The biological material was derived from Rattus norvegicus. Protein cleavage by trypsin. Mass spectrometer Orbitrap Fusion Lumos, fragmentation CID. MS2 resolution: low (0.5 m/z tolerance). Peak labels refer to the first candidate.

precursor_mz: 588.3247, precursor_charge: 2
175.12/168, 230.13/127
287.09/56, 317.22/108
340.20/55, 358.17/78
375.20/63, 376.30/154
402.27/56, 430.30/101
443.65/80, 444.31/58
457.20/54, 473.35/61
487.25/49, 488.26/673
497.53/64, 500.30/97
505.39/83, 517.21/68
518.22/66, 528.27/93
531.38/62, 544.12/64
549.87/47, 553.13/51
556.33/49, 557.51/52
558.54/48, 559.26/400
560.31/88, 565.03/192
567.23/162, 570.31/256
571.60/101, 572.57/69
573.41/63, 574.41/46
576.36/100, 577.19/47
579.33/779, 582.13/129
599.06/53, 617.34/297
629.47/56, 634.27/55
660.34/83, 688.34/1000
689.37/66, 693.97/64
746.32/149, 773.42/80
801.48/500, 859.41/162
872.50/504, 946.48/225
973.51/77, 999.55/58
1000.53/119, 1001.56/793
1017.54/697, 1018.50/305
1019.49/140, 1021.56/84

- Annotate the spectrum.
  175.12 y_1+ +R, 375.20 y_3+ +AE, 488.26 y_4+ +I, 617.34 y_5+ +E, 746.32 y_6+ +E, 859.41 y_7+ +I, 317.22 b_1+ +[TMT6plex]-S, 430.30 b_2+ +I, 559.26 b_3+ +E, 688.34 b_4+ +E, 801.48 b_5+ +I, 872.50 b_6+ +A, 1001.56 b_7+ +E, 287.09 y_2-NH3+, 358.17 y_3-NH3+, 402.27 a_2+, 531.38 a_3+, 660.34 a_4+, 773.42 a_5+, 973.51 a_7+, 579.33 precursor-H2O++, 560.31 b_3+ isotope, 689.37 b_4+ isotope

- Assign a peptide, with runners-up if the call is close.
  [TMT6plex]-SIEEIAER (99%)